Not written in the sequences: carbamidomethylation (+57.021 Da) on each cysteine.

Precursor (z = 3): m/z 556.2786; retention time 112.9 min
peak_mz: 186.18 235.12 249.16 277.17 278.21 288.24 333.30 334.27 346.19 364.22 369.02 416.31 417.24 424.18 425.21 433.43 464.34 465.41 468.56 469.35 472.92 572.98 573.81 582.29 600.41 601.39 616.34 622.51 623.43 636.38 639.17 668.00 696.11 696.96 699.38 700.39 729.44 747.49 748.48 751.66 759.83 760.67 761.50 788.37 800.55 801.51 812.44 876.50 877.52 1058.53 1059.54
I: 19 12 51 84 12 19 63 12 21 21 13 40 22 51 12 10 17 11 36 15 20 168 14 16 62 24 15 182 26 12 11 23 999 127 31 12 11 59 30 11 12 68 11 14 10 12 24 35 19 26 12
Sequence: FEFVLSRPQDDWK
Conf.: 99%
Modifications: none
Formula: C78H111N19O22
Calculated monoisotopic mass: 1665.8151 Da
Error: -0.7 ppm
Intensity explained: 63%
Bonds covered: 5 of 12
Organism: Bdellovibrio bacteriovorus
Precursor neutral mass: 1665.814 Da
Order not fixed by the main ion series: F1-E2, L5-P8, Q9-D11, W12-K13
Explained peaks:
a2	249.16
b2	277.17
y2	333.30
y5++	346.19
b3	424.18
b3 iso1	425.21
y9++	572.98
y10++	622.51
b11++	668.00
y11++	696.11

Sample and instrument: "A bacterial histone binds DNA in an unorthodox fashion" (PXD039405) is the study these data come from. Sample details: organism: Bdellovibrio bacteriovorus; material: cells; extract: sucrose gradient top fraction (soluble cytosolic proteins); method: LTQ Orbitrap Velos, CID, 120 min stepped gradient. Proteolysis: trypsin. Note that fragmentation was by CID. Low-resolution MS/MS; allow 0.5 m/z on fragment masses.